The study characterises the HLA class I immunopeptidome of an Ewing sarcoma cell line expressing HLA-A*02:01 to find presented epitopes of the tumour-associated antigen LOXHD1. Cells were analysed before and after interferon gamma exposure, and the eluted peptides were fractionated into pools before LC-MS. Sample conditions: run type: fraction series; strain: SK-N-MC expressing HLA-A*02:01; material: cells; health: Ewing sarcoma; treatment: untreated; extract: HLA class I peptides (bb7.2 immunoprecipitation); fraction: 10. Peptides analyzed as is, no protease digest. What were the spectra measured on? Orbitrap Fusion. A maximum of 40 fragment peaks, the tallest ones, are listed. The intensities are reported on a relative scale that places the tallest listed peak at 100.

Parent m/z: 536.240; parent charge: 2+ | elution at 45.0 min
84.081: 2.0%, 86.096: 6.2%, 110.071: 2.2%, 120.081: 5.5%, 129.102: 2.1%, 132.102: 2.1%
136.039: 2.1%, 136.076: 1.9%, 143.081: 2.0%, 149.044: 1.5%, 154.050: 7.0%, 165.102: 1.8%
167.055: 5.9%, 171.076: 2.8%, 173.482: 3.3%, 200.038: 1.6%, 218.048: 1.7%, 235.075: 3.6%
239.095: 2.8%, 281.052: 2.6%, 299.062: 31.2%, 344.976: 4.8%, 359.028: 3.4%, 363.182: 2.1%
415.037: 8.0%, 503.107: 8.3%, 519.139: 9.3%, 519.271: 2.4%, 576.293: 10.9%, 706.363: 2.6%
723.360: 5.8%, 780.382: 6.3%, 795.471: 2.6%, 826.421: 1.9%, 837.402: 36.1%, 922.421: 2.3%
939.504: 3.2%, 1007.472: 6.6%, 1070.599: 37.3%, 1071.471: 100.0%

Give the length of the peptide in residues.
11 residues in total.

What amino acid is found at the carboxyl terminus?
Methionine, written M.

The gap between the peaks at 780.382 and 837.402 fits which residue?
Difference 57.020, in line with glycine (G) (residue mass 57.021).

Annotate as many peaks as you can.
immonium F: 120.081
b2-CH4SO: 171.076
b2: 235.075
y3: 363.182
y5: 519.271
y6: 576.293
y7: 723.360
y8: 780.382
y9: 837.402
b10: 922.421
precursor: 1071.471

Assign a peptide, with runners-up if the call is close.
1. SM(ox)GGFGGVGRM	0.99

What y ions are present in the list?
y3, y5, y6, y7, y8 and y9.